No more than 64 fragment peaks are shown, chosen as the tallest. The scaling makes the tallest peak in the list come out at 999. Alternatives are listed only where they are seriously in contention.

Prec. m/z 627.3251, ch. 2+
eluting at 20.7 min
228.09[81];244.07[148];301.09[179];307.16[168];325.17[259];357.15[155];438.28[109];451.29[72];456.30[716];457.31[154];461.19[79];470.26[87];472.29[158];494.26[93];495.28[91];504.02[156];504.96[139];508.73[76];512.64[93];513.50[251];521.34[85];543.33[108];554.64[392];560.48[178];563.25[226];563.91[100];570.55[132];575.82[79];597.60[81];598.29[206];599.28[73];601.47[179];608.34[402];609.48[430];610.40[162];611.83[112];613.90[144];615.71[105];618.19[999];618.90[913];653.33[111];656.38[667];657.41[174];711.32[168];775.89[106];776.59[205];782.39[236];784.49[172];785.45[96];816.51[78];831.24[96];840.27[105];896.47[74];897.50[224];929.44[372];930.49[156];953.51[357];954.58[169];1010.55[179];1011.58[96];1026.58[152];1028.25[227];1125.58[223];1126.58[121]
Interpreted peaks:
- 244.07: y2
- 301.09: y3
- 307.16: b3-H2O
- 325.17: b3
- 438.28: y4
- 472.29: b4
- 543.33: b5
- 554.64: b10 2+
- 563.25: y10 2+
- 598.29: y5
- 599.28: y5 isotope
- 618.19: precursor-H2O 2+
- 656.38: b6
- 657.41: b6 isotope
- 711.32: y6
- 782.39: y7
- 816.51: b7
- 929.44: y8
- 930.49: y8 isotope
- 953.51: b8
- 954.58: b8 isotope
- 1010.55: b9
- 1011.58: b9 isotope
- 1125.58: y10
- 1126.58: y10 isotope
Candidates:
#1 KPVFAIC(+57.02)HGPQ [near certain]
Modifications: carbamidomethylation on C7
Formula: C57H88N16O14S
Monoisotopic mass: 1252.6387 Da
Error: -2.4 ppm
Matched intensity: 47%
Peptide ends: one end was not made by the enzyme

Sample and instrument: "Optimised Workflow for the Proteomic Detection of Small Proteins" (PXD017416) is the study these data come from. Source organism: Bacillus subtilis subsp. subtilis str. 168. It compares small protein enrichment on small-pore solid phase material, alternative proteases to trypsin (Lys-C, Arg-C, chymotrypsin) and a proteogenomic search database, and applies the protocol to cells grown under 14 conditions. Peptides were produced with trypsin as the protease. Precursors were fragmented using CID. Fragment m/z values are accurate only to about 0.5.